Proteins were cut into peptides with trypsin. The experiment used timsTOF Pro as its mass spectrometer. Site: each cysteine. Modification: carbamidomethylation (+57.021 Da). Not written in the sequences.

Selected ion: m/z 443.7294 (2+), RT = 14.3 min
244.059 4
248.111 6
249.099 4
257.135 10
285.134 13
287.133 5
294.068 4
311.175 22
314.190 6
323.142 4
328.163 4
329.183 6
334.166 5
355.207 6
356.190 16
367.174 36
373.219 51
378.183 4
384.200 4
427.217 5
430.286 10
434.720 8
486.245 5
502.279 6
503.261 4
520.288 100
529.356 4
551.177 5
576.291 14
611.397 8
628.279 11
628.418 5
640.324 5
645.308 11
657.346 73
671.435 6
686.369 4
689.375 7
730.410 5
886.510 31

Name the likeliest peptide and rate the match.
{"TQHFPTR": "good, 85%", "another sequence or form": "speculative, 15%"}

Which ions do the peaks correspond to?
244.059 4 unknown
248.111 6 unknown
249.099 4 unknown
257.135 10 unknown
285.134 13 int. HF
287.133 5 unknown
294.068 4 unknown
311.175 22 unknown
314.190 6 unknown
323.142 4 unknown
328.163 4 unknown
329.183 6 y5++
334.166 5 unknown
355.207 6 y3-H2O
356.190 16 y3-NH3
367.174 36 b3
373.219 51 y3
378.183 4 unknown
384.200 4 y6-H2O++
427.217 5 unknown
430.286 10 unknown
434.720 8 prec-H2O++
486.245 5 unknown
502.279 6 y4-H2O
503.261 4 y4-NH3
520.288 100 y4
529.356 4 unknown
551.177 5 unknown
576.291 14 unknown
611.397 8 unknown
628.279 11 unknown
628.418 5 unknown
640.324 5 y5-NH3
645.308 11 unknown
657.346 73 y5
671.435 6 unknown
686.369 4 unknown
689.375 7 unknown
730.410 5 unknown
886.510 31 unknown

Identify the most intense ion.
The ion y4 accounts for m/z 520.288: the last 4 residues (FPTR), charge 1+.

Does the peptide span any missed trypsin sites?
It has none.

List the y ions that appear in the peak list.
y3, y4 and y5.

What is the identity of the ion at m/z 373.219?
The peak at m/z 373.219 comes from y3, that is, the last 3 residues (PTR), charge 1+.